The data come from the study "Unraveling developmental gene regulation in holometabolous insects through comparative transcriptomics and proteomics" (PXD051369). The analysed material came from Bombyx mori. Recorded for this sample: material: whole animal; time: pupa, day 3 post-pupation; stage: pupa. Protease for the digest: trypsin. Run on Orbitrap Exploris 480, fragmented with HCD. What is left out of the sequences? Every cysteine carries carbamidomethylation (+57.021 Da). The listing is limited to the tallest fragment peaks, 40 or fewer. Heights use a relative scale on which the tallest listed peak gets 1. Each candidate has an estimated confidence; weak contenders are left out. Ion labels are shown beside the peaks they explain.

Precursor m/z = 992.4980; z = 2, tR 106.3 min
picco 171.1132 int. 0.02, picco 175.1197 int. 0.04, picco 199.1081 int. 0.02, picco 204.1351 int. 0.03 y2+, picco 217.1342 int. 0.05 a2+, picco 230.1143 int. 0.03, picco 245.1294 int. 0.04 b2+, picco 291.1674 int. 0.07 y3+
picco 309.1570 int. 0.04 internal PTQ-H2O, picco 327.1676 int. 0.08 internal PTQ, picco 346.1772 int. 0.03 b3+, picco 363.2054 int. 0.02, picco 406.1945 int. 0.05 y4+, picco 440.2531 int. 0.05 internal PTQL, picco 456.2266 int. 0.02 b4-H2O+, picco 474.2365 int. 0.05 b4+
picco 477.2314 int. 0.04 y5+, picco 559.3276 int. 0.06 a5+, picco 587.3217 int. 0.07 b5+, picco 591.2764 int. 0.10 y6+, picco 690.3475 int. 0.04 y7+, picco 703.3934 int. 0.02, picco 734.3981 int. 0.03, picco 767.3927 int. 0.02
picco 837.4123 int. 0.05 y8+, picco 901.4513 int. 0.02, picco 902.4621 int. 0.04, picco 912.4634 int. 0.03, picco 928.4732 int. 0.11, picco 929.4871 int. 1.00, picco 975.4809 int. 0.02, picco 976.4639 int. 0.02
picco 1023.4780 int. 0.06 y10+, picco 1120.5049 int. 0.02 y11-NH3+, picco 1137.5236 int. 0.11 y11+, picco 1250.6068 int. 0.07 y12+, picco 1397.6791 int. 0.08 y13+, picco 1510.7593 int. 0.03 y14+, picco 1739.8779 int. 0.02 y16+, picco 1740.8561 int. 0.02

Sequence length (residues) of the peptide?
The peptide is 18 residues long.

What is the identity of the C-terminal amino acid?
Lysine, written K.

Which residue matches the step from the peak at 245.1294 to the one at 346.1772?
For a gap of 101.0478, the match is threonine (T), with residue mass 101.0477.

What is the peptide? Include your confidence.
FPTQLFINGEFVNADSGK (99%)

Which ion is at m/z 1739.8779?
That peak, m/z 1739.8779, is y16+: the last 16 residues (TQLFINGEFVNADSGK), charge 1+.